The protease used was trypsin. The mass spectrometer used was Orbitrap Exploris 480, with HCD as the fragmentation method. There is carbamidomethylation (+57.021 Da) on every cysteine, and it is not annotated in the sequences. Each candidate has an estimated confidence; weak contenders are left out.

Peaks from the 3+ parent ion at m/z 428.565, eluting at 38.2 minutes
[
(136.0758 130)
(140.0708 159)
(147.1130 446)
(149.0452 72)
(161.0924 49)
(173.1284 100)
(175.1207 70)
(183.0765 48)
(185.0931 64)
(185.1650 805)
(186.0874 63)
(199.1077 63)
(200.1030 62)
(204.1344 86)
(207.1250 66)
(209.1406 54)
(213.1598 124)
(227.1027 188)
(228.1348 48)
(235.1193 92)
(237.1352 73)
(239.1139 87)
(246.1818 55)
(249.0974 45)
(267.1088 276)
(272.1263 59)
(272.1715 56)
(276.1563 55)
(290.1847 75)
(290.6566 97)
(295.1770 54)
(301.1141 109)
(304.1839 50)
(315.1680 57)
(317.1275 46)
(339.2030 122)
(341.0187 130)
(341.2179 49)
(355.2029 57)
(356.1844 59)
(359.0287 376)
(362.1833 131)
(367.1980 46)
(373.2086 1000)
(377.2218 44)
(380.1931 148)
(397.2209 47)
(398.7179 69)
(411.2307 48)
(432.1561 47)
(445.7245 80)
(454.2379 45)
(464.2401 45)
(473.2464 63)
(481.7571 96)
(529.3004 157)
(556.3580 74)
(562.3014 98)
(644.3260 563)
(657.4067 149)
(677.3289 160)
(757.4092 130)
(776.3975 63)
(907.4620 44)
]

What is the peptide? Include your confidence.
  HEIKVDGQMVK 0.99

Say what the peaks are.
- 147.1130: y1+
- 239.1139: a2+
- 246.1818: y2+
- 249.0974: b2-H2O+
- 267.1088: b2+
- 272.1263: int(VDG)
- 295.1770: b5-H2O++
- 301.1141: int(DGQ)
- 304.1839: b5++
- 317.1275: int(GQM)
- 362.1833: b3-H2O+
- 377.2218: y3+
- 380.1931: b3+
- 432.1561: int(DGQM)
- 445.7245: b8-NH3++
- 454.2379: b8++
- 562.3014: y5+
- 677.3289: y6+
- 776.3975: y7+
- 907.4620: b8+